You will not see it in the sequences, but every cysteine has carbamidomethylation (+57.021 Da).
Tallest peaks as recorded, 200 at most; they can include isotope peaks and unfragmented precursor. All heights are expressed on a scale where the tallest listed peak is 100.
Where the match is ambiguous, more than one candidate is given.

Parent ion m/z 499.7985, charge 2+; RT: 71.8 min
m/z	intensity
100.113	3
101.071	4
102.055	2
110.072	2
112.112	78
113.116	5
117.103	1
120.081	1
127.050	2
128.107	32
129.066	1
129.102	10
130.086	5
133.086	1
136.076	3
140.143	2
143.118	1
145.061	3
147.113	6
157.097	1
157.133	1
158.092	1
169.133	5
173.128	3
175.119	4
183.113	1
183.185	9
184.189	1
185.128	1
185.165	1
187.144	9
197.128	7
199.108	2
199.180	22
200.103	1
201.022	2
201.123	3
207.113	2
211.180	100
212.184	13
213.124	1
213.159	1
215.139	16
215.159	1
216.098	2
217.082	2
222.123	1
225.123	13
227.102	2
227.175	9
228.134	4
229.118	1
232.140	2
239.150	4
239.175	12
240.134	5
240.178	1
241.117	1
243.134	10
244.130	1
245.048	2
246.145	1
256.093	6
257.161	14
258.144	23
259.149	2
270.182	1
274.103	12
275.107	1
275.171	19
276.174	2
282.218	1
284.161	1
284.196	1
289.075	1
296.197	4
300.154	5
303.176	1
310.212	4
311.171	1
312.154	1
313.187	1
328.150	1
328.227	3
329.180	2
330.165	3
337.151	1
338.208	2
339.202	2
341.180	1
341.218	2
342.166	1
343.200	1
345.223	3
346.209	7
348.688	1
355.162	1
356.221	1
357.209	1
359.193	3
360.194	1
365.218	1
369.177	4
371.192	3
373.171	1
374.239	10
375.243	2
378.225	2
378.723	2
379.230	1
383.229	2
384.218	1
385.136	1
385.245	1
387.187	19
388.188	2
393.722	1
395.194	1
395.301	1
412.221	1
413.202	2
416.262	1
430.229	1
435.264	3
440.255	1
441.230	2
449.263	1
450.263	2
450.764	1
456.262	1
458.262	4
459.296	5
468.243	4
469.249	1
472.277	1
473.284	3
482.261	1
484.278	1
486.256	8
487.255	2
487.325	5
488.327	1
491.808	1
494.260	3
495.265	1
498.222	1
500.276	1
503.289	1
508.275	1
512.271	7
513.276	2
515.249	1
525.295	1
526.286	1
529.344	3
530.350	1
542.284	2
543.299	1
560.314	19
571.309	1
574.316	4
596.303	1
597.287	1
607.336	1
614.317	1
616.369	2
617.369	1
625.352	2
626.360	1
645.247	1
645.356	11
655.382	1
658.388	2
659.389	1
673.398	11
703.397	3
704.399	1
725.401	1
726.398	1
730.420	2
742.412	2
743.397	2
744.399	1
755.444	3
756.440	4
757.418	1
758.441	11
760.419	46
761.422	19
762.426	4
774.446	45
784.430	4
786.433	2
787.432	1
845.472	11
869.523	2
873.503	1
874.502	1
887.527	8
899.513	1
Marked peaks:
y1 +K 147.113
y2 +Q 275.171
y3 +V 374.239
y4 +L 487.325
y5 +E 616.369
y6 +S 703.397
y7 +G 760.419
y8 +I 873.503
b2 +[Delta:H(2)C(2)]-VI 239.175
b3 +G 296.197
b4 +S 383.229
b5 +E 512.271
b6 +L 625.352
y1-H2O 129.102
y1-NH3 130.086
y2-H2O 257.161
y2-NH3 258.144
y3-NH3 357.209
y6-H2O++ 343.200
y7-H2O 742.412
y7-NH3 743.397
b4-H2O 365.218
b5-H2O 494.260
a2 211.180
a5 484.278
int GSE-H2O 256.093
int GSE 274.103
int SEL-H2O 312.154
int SEL 330.165
int LVQ 341.218
int IGSE 387.187
immonium Q 101.071
immonium E 102.055
a2 iso1 212.184
b2 iso1 240.178
y2-NH3 iso1 259.149
int GSE iso1 275.107
y2 iso1 276.174
y3 iso1 375.243
int IGSE iso1 388.188
y4 iso1 488.327
b5-H2O iso1 495.265
b5 iso1 513.276
y5 iso1 617.369
b6 iso1 626.360
y6 iso1 704.399
y7-NH3 iso1 744.399
y7 iso1 761.422
y7 iso2 762.426
y8 iso1 874.502
Putative IDs:
- [Delta:H(2)C(2)]-VIGSELVQK, likely

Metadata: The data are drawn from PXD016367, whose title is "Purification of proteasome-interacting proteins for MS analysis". The biological material was derived from Homo sapiens. Formaldehyde cross-linking, lysis with bortezomib, anti-FLAG agarose pull-down, 3xFLAG peptide elution, decrosslinking in LDS buffer, short SDS-PAGE, in-gel trypsin digestion, LC-MS/MS on Q Exactive. The sample: strain: HCT116; material: cells; genotype: PSMD6-EGFP-3xFLAG knock-in (homozygous); treatment: formaldehyde cross-linking 0.2%; extract: anti-FLAG pull-down, FLAG peptide elution. Proteins were digested with trypsin. The spectra come from Q Exactive, and fragmentation was by HCD.